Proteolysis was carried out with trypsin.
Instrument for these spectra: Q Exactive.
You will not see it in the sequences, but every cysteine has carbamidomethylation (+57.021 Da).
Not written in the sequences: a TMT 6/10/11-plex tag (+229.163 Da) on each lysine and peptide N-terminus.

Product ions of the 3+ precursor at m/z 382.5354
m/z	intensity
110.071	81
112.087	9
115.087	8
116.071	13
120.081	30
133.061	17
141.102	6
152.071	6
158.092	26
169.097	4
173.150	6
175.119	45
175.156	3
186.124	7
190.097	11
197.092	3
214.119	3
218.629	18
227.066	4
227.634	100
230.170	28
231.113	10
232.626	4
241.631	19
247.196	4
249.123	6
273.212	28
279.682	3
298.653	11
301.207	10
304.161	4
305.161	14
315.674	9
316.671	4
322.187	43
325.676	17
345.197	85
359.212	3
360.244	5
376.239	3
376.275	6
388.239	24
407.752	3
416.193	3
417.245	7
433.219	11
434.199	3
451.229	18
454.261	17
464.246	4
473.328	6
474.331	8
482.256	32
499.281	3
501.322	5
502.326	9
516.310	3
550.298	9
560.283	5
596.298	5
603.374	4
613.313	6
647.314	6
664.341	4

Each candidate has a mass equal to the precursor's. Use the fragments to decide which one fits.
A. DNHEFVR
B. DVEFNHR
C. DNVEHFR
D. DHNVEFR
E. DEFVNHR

D, that is, DHNVEFR.

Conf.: confident
Peak identities:
* 175.119 = y1
* 322.187 = y2
* 451.229 = y3
* 550.298 = y4
* 664.341 = y5
* 345.197 = b1
* 482.256 = b2
* 241.631 = b2++
* 596.298 = b3
* 298.653 = b3++
* 158.092 = y1-NH3
* 305.161 = y2-NH3
* 433.219 = y3-H2O
* 434.199 = y3-NH3
* 647.314 = y5-NH3
* 464.246 = b2-H2O
* 232.626 = b2-H2O++
* 454.261 = a2
* 186.124 = NV-CO internal
* 214.119 = NV internal
* 110.071 = imm(H)
* 112.087 = imm(R-NH3)
* 120.081 = imm(F)
* 230.170 = intact tag